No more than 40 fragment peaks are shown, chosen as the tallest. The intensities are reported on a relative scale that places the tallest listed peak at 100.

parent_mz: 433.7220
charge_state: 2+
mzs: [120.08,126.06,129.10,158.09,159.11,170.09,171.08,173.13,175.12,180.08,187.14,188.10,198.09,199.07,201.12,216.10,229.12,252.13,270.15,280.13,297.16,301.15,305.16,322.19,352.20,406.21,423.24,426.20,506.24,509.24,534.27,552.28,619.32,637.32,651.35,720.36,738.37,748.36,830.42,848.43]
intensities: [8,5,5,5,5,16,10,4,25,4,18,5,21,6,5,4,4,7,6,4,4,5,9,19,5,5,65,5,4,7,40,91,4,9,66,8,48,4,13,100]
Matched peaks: 175.12 is y(1) | 322.19 is y(2) | 423.24 is y(3) | 552.28 is y(4) | 651.35 is y(5) | 738.37 is y(6) | 216.10 is b(2) | 158.09 is y(1)-NH3 | 305.16 is y(2)-NH3 | 406.21 is y(3)-NH3 | 534.27 is y(4)-H2O | 720.36 is y(6)-H2O | 198.09 is b(2)-H2O | 199.07 is b(2)-NH3 | 297.16 is b(3)-H2O | 426.20 is b(4)-H2O | 188.10 is a(2) | 201.12 is internal VE-CO | 229.12 is internal VE | 120.08 is immonium F
Leading candidate: QSVETFR
Estimated confidence: 99%
Modified residues: none | Mass error: +0.1 ppm | Matched intensity: 65% | Precursor neutral mass: 865.429 Da | Order not shown by the fragments: none

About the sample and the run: Organisms in this study: Spodoptera frugiperda and Trichoplusia ni. Protein cleavage by trypsin. Fragment m/z values are singly charged equivalents where a charge could be assigned, and as recorded otherwise.